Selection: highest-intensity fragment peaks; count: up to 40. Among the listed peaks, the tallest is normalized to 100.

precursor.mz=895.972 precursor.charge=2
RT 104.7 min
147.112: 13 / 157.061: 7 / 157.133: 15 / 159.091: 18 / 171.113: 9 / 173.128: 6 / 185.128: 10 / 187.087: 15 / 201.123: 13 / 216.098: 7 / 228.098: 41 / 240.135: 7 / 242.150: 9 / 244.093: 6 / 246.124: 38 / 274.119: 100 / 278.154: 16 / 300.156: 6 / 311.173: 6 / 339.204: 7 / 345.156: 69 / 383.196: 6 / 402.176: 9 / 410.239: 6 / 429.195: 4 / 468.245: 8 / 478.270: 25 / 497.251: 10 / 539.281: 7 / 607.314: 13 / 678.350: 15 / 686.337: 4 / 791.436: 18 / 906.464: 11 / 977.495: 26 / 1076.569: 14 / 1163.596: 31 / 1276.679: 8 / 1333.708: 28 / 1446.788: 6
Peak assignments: 147.112 y1, 278.154 y2, 478.270 y4, 607.314 y5, 678.350 y6, 791.436 y7, 906.464 y8, 977.495 y9, 1076.569 y10, 1163.596 y11, 1276.679 y12, 1333.708 y13, 1446.788 y14, 274.119 b2, 345.156 b3, 497.251 b5-H2O, 246.124 a2, 157.133 int AI-CO, 171.113 int IG, 173.128 int LS-CO, 185.128 int AI, 201.123 int LS, 242.150 int AIG, 300.156 int ADL, 429.195 int DLAE, 159.091 immonium W
Interpretation: SWAIGLSVADLAESIMK - confident
Modified residues: none; Chemical formula: C80H131N19O25S; Theoretical neutral mass: 1789.9284 Da; Bond coverage: 14 of 16; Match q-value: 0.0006; Observed mass: 1789.929 Da; Cleavage: one end was not made by the enzyme; Residues the ladder does not order: S1-W2, S14-I15

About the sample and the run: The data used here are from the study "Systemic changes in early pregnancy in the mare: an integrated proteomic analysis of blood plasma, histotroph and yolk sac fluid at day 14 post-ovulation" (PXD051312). Organism of origin: Equus caballus. Digested with trypsin. For these spectra the fragmentation method was HCD.